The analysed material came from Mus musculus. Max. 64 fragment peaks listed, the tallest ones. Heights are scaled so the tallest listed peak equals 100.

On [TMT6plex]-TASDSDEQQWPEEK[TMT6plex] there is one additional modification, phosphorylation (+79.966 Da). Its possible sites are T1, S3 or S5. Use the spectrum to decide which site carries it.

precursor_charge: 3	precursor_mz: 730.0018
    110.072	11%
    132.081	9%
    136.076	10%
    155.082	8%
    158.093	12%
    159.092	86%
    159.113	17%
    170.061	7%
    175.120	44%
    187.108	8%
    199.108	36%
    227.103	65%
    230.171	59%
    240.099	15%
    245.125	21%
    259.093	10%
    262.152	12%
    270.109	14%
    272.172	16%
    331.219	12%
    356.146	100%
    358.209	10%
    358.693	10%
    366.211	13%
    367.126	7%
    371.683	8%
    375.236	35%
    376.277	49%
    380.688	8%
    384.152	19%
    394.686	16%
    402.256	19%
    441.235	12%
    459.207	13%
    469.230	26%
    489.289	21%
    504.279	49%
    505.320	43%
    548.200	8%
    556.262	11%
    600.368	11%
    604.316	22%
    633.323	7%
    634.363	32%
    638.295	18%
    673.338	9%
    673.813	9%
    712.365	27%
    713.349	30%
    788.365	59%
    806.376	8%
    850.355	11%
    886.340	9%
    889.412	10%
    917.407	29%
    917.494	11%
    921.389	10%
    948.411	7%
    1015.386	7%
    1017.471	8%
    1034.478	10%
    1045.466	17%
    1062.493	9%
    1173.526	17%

The modification is on S5: [TMT6plex]-TASDS[Phospho]DEQQWPEEK[TMT6plex]. With the modification on S5 there is a fit to b3 at 489.289, b4 at 604.316 and y11 2+ at 850.355; with it on S3 there is not. The modification must be on S5, not on T1, to fit b2 at 402.256, b3 at 489.289 and b4 at 604.316.

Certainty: almost certain
Assignments: {"159.092": "imm. W", "230.171": "tag ion", "331.219": "b1", "356.146": "int(PEE)", "366.211": "y4 2+", "376.277": "y1", "402.256": "b2", "489.289": "b3", "505.320": "y2", "604.316": "b4", "634.363": "y3", "673.338": "b5-H3PO4", "788.365": "b6-H3PO4", "850.355": "y11 2+", "886.340": "b6", "917.407": "b7-H3PO4", "917.494": "y5", "1015.386": "b7", "1045.466": "b8-H3PO4", "1173.526": "b9-H3PO4"}